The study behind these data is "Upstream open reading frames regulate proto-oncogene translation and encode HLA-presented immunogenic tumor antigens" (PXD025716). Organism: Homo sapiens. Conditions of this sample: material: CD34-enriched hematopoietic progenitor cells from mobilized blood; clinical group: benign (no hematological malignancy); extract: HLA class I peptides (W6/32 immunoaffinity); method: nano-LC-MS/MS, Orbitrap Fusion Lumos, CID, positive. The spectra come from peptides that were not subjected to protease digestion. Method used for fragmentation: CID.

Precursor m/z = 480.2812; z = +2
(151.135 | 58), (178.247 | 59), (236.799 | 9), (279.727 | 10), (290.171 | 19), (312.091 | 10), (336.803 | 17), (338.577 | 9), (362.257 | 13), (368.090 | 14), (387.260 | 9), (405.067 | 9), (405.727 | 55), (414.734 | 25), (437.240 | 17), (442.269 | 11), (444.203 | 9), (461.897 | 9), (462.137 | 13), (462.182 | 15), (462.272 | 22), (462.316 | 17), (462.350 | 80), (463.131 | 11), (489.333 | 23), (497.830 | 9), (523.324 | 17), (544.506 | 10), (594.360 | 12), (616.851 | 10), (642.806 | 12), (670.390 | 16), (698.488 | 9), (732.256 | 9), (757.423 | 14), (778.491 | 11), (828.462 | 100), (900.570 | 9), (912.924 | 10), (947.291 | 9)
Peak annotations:
mz,ion
290.171,y3
437.240,y4
523.324,b5
670.390,b6
757.423,b7
828.462,b8
Putative peptide: QPALLFSAL (confidence 98%)
Error: -1.0 ppm
Share of listed intensity explained: 23%
Bonds covered: 4 of 8
Source protein: MAP3K12-binding inhibitory protein 1 (MBIP, Q9NS73)
Position in protein: 67-75
Residues whose order the peaks leave open: Q1-L5